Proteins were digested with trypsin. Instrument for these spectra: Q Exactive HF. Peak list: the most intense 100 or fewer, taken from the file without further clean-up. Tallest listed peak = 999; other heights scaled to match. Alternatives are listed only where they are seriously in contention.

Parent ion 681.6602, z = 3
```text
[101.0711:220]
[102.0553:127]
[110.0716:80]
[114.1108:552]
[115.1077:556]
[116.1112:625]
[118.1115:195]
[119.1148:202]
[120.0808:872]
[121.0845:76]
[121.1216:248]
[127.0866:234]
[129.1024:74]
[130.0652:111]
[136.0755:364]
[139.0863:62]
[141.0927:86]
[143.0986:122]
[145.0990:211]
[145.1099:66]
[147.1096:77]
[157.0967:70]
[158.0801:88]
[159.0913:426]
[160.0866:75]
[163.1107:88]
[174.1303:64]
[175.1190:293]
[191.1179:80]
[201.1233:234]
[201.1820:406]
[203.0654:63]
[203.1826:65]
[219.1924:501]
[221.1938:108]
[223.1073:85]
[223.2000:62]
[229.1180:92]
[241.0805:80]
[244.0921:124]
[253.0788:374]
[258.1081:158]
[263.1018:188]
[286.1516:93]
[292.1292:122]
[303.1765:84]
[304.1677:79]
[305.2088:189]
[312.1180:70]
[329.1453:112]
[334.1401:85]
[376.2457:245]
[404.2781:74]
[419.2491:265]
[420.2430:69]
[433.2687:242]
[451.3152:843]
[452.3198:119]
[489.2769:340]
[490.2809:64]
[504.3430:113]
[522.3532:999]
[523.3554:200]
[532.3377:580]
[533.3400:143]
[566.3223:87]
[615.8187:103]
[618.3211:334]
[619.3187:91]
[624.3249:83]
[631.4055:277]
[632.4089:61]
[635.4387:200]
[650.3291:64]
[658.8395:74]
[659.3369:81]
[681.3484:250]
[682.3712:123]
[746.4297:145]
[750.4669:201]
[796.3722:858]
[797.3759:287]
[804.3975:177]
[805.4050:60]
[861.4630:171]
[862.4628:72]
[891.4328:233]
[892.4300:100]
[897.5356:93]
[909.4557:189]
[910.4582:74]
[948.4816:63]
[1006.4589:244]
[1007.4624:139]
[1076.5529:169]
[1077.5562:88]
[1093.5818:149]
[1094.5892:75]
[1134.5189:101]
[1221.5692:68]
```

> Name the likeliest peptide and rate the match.
(+304.21)-NFDDIQDSWESVQR (confident)

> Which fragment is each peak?
101.0711: immonium Q | 102.0553: immonium E | 114.1108: reporter | 115.1077: reporter | 116.1112: reporter | 118.1115: reporter | 119.1148: reporter | 121.1216: reporter | 159.0913: immonium W | 175.1190: y_1 | 286.1516: y_2-NH3 | 303.1765: y_2 | 419.2491: b_1 | 489.2769: y_4 | 490.2809: y_4 isotope | 566.3223: b_2 | 618.3211: y_5 | 619.3187: y_5 isotope | 796.3722: b_4 | 797.3759: b_4 isotope | 804.3975: y_6 | 805.4050: y_6 isotope | 891.4328: y_7 | 892.4300: y_7 isotope | 909.4557: b_5 | 910.4582: b_5 isotope | 1006.4589: y_8 | 1007.4624: y_8 isotope | 1134.5189: y_9 | 1221.5692: b_8-H2O

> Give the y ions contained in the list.
y1, y2, y4, y5, y6, y7, y8 and y9.

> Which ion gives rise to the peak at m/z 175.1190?
mz=175.1190; ion=y_1; description=the last residue (R), charge 1+

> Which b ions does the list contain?
b1, b2, b4 and b5.